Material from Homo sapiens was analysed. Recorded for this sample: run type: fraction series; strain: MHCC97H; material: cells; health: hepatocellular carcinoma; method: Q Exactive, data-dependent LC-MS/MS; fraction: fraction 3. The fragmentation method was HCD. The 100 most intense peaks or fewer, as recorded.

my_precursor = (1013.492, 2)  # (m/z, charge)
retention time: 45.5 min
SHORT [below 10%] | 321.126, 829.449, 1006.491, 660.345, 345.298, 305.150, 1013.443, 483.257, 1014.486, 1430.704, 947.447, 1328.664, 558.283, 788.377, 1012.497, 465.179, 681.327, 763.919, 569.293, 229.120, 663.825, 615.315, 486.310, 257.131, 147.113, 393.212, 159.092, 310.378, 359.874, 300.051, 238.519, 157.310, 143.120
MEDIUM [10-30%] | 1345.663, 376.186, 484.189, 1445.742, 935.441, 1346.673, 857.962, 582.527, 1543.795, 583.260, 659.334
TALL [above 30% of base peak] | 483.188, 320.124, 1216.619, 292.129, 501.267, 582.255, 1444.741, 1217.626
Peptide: [+43.0058]-DFYIVEPLAFEGTPEQK (0.99)
Modifications: carbamylation on the N-terminus; Chemical formula: C94H136N20O30; Theoretical neutral mass: 2024.9731 Da; Protein: Beta-hexosaminidase subunit alpha (HEXA, P06865); Location: 433-449; Neutral mass: 2024.969 Da; Order taken from the database: D1-I4, P7-L8, G12-T13, P14-Q16
Fragment annotation: y11 (1216.619), y4 (501.267), b4 (582.255), y13 (1444.741), y11 isotope (1217.626), y12 (1345.663), y13 isotope (1445.742), y8 (935.441), y12 isotope (1346.673), b4 isotope (583.260), y6 (659.334), y9 (1006.491), y4-H2O (483.257), y7 (788.377), b5 (681.327), internal-VE (229.120), internal-PLAFEG (615.315), y1 (147.113)